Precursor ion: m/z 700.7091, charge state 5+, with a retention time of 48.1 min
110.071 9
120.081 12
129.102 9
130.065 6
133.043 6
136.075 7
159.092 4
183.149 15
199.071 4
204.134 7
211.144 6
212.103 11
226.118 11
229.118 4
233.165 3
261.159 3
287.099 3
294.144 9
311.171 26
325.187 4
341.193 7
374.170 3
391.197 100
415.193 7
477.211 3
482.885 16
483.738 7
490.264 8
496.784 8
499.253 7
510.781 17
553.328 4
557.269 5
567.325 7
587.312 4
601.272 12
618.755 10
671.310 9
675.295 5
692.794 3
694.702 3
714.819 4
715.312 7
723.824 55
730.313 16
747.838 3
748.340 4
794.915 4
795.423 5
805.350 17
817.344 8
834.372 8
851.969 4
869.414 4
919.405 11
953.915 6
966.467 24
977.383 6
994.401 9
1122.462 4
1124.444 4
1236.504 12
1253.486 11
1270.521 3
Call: REEWESC(cam)FEKLDLDSEPINQC(cam)YNSEHGK [very high, 99%]
Calculated mass: 3498.5092 Da
Explained intensity: 54%
Bonds covered: 20 of 27
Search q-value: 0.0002
Precursor neutral mass: 3498.509 Da
Order not shown by the fragments: R1-E3, K10-L11, L13-D14, S15-E16, S24-E25, G27-K28
Peak identities: 110.07 [imm H], 120.08 [imm F], 129.10 [y1-H2O], 133.04 [imm C(cam)], 136.08 [imm Y], 159.09 [imm W], 183.15 [int. PI-CO], 204.13 [y2], 211.14 [int. PI], 229.12 [int. LD], 325.19 [int. PIN], 341.19 [y3], 415.19 [b3], 482.89 [y12+++], 557.27 [y5], 601.27 [b4], 618.76 [y10++], 671.31 [y6], 675.30 [y11++], 714.82 [y12-H2O++], 715.31 [y12-NH3++], 723.82 [y12++], 730.31 [b5], 747.84 [b11++], 748.34 [b11++ M+1], 805.35 [b12++], 817.34 [b6], 834.37 [y7], 919.41 [b14++], 953.92 [b15-H2O++], 977.38 [b7], 994.40 [y8], 1122.46 [y9], 1124.44 [b8], 1236.50 [y10], 1253.49 [b9]

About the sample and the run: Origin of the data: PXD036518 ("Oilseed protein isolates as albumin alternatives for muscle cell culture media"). Sample conditions: organism: Glycine max; material: soybean protein isolate; extract: alkaline extraction, acid precipitation, soluble at pH 7.2, ultrafiltration 3 kDa. Digestion enzyme: trypsin. Spectra were recorded on Orbitrap Exploris 480 using HCD fragmentation.